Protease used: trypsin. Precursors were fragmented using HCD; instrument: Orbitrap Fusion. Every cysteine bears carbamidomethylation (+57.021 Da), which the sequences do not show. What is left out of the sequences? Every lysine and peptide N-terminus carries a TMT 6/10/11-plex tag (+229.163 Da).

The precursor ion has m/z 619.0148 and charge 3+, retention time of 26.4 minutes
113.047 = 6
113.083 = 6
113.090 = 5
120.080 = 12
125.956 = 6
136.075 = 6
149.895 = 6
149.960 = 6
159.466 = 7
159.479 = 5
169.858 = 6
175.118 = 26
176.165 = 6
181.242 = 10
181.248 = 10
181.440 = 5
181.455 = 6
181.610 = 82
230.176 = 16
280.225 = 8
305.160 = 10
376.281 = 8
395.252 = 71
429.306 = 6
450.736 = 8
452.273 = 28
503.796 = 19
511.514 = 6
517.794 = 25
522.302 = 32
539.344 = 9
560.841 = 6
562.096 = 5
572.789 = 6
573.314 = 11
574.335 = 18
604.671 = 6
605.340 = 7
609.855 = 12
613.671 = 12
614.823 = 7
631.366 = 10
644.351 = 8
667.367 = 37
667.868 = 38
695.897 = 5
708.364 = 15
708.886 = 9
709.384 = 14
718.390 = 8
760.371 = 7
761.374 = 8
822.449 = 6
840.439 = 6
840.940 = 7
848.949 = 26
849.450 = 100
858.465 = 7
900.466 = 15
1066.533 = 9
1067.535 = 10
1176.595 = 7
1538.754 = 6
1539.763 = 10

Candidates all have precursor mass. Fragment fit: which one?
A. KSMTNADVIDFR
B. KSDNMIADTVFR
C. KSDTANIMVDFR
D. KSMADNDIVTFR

B; KSDNMIADTVFR.

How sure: 0.99
Matched peaks:
120.080  imm. F
175.118  y1
305.160  y2-NH3
395.252  b3²⁺
452.273  b4²⁺
517.794  b5²⁺
522.302  y4
574.335  b6²⁺
609.855  b7²⁺
667.367  b8²⁺
667.868  b8²⁺ 13C
708.364  y6
708.886  b9-H2O²⁺
709.384  b9-NH3²⁺
840.940  b11²⁺
1066.533  y9
1067.535  y9 13C